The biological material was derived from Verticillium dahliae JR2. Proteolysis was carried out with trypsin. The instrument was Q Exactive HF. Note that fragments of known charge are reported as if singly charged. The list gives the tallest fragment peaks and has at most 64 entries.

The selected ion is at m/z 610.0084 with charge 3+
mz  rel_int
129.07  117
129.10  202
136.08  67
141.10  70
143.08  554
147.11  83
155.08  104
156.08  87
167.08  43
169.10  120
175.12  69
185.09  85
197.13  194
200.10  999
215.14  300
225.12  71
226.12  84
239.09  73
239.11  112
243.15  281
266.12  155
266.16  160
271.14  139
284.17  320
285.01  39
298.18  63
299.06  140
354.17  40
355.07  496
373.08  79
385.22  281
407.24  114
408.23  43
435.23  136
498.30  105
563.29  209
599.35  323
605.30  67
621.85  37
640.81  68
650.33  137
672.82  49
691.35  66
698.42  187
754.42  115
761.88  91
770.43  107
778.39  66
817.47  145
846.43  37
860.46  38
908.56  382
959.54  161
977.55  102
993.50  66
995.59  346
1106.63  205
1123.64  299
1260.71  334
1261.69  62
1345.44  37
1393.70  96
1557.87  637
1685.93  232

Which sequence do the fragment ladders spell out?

With m/z 610.0084 and charge 3+, the precursor has a neutral mass of 1827.003 Da.

Reading from the C-terminal end, the y series starts at water plus a proton (19.018):
y1 147.11: +128.09 = K
y2 284.17: +137.06 = H
y3 385.22: +101.05 = T
y4 498.30: +113.08 = L/I
y5 599.35: +101.05 = T
y6 698.42: +99.07 = V
y8 908.56: +210.14 = a gap, perhaps L/I + P
y9 995.59: +87.03 = S
y10 1123.64: +128.05 = Q
y11 1260.71: +137.07 = H
y? 1557.87: +297.16 = residues left unassigned
y? 1685.93: +128.06 = a gap, perhaps Q, or A + G
Whole peptide (MH+) minus the last y ion: 142.08 = a gap consistent with A + A

b series from the N-terminal end, starting value H+ (1.007):
b2 143.08: +142.07 = a gap consistent with A + A
b3 200.10: +57.02 = G
b4 271.14: +71.04 = A

That gives [142.07]GA[297.16]HQS[210.14]VTLTHK; these steps do not settle the rest. Each L may be isoleucine.

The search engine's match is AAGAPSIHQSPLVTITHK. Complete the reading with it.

AA accounts for the 142.07 gap (calc. 142.074).
PSI accounts for the 297.16 gap (calc. 297.169).
PL accounts for the 210.14 gap (calc. 210.137).
Total: 1827.000 Da calculated, 1827.003 Da from the precursor.

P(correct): 0.99
Peak assignments:
129.07	int(AG)
129.10	y1-H2O
141.10	int(AP-CO)
143.08	b2
147.11	y1
167.08	int(PS-H2O)
169.10	int(AP)
185.09	int(PS)
197.13	int(TI-H2O)
200.10	b3
215.14	int(TI)
226.12	int(GAP)
239.11	int(TH)
243.15	a4
266.12	int(HQ)
266.16	y2-H2O
271.14	b4
284.17	y2
298.18	int(PSI)
385.22	y3
435.23	int(PSIH)
498.30	y4
563.29	int(PSIHQ)
599.35	y5
621.85	y11-H2O^2+
650.33	int(PSIHQS)
698.42	y6
908.56	y8
995.59	y9
1106.63	y10-NH3
1123.64	y10
1260.71	y11
1557.87	y14
1685.93	y16